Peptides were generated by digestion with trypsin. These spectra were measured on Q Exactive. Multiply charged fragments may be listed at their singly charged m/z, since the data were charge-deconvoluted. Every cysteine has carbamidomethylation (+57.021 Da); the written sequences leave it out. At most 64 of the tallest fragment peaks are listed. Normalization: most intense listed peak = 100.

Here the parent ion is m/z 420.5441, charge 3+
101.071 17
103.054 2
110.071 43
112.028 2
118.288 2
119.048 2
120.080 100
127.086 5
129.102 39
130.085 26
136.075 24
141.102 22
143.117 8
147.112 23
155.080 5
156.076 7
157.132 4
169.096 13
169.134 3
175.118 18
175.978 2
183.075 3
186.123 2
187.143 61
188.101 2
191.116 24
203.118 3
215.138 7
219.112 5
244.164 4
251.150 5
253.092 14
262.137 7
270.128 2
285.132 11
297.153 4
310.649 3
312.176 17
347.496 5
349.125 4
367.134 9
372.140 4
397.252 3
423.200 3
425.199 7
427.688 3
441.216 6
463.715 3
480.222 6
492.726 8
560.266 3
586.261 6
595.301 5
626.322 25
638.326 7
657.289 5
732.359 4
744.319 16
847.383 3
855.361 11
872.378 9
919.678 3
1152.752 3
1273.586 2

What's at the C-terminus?
Lysine (K)

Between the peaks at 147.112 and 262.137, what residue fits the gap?
Measured gap 115.025 versus residue mass 115.027: a match to aspartate (D).

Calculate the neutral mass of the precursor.
1258.610 Da, i.e. (m/z − 1.00728) × 3.

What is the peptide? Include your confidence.
KFHDHGLYDK (confident)

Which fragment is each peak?
147.112 (y_1) | 262.137 (y_2) | 425.199 (y_3) | 595.301 (y_5) | 732.359 (y_6) | 847.383 (y_7) | 492.726 (y_8²⁺) | 129.102 (y_1-H2O) | 130.085 (y_1-NH3) | 110.071 (imm(H)) | 120.080 (imm(F)) | 136.075 (imm(Y))